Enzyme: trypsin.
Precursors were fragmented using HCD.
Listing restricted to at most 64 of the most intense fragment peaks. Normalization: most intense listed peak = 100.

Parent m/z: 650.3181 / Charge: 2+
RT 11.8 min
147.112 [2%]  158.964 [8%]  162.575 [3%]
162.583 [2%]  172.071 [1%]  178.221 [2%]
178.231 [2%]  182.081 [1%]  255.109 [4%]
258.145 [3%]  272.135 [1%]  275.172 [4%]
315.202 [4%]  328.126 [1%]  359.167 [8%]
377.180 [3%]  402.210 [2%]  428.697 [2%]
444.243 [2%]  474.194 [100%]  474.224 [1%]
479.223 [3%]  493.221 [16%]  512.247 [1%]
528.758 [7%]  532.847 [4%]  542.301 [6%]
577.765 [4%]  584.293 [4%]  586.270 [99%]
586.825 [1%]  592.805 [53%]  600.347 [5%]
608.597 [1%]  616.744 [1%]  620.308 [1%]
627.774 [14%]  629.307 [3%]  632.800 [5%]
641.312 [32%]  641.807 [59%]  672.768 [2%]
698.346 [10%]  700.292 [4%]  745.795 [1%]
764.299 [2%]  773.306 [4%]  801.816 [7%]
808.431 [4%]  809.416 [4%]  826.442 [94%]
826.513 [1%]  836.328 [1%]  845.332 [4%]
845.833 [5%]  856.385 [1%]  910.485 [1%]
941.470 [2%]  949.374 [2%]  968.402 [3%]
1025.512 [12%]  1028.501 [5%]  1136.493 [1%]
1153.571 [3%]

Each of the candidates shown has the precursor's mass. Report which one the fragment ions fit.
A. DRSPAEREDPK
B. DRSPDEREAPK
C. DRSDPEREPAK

DRSDPEREPAK, listed as C. In terms of matched b and y ions, the counts are 6 for A, 13 for B and 15 for C.

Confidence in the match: 99%
Fragment annotation:
- 147.112: y1
- 255.109: b2-NH3
- 272.135: b2
- 315.202: y3
- 359.167: b3
- 428.697: b7²⁺
- 444.243: y4
- 474.194: b4
- 493.221: b8²⁺
- 512.247: internal PERE
- 584.293: y10-NH3²⁺
- 592.805: y10²⁺
- 600.347: y5
- 641.312: p-H2O²⁺
- 641.807: p-NH3²⁺
- 700.292: b6
- 808.431: y7-H2O
- 809.416: y7-NH3
- 826.442: y7
- 856.385: b7
- 941.470: y8
- 968.402: b8-NH3
- 1028.501: y9
- 1136.493: b10-NH3